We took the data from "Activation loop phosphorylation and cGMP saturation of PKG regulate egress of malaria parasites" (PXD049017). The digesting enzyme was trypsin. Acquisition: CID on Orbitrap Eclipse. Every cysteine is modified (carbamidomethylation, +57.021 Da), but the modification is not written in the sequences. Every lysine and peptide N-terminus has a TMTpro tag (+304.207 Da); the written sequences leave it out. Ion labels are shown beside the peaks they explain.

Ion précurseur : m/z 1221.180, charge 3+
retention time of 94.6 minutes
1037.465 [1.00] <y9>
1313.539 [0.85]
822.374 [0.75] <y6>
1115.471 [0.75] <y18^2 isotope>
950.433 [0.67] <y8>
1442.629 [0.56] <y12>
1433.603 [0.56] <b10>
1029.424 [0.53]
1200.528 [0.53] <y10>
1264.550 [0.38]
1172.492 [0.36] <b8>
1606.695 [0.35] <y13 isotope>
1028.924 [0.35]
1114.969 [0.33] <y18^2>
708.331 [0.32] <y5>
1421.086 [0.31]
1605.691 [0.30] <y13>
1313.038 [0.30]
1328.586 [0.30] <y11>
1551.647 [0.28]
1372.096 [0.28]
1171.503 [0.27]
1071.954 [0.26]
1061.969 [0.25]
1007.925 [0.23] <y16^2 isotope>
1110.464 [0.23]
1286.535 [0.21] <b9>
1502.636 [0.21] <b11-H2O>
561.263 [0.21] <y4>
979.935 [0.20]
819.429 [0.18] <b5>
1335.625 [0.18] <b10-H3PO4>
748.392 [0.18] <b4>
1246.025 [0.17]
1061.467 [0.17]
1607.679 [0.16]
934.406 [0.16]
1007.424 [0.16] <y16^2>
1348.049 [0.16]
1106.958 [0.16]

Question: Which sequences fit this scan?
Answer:
1. SQNNAS[+79.9663]GENFSQM[+15.9949]NFYNQYSGANFEQER	firm

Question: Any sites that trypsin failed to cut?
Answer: Missed cleavages: none.

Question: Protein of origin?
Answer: Inner membrane complex protein 1c, putative (PF3D7_1003600, Q8IK01), residues 220 to 247.

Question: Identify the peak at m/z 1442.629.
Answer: What appears at m/z 1442.629 is y12, namely the last 12 residues (NQYSGANFEQER), charge 1+.